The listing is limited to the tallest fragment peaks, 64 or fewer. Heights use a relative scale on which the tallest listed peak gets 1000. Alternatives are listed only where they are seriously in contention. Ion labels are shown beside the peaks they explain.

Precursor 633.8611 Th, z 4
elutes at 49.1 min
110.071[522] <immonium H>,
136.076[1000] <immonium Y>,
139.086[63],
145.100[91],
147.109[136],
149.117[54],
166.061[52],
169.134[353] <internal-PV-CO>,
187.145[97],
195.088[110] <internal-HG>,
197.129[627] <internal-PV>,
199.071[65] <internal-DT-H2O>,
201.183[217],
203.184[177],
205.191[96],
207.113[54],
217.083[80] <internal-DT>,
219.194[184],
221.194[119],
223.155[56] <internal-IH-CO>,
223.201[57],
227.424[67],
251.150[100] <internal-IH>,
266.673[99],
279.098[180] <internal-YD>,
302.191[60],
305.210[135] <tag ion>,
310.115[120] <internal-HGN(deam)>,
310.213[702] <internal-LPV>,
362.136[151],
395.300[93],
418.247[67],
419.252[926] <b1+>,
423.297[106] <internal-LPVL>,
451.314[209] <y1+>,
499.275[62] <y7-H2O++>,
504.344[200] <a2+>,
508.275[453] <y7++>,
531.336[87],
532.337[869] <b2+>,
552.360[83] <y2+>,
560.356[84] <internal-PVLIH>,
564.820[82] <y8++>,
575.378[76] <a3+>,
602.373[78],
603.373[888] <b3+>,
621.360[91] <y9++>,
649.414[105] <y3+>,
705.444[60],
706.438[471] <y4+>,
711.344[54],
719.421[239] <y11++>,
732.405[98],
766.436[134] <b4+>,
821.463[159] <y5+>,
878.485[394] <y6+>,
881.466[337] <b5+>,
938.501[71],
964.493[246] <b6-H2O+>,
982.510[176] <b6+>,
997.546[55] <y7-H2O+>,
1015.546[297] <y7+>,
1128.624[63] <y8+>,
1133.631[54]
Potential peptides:
  (itraq8)-NLAYDTLPVLIHGN(deam)GPTK(itraq8): very strong, 99%
PTMs: an iTRAQ 8-plex tag on the N-terminus, deamidation on N14 and an iTRAQ 8-plex tag on K18 | Theoretical neutral mass: 2531.4209 Da | Mass error: -2.2 ppm | Explained intensity: 82% | Bonds covered: 16 of 17 | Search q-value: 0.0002 | Neutral mass: 2531.415 Da | Order taken from the database: P8-V9

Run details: The sample derives from Capra hircus. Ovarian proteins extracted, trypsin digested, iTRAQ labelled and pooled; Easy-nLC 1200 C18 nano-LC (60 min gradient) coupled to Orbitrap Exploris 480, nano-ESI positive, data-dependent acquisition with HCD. Sample conditions: strain: Anhui white goat; material: ovary; itraq mix: prepubertal and pubertal ovaries. The protease used was trypsin.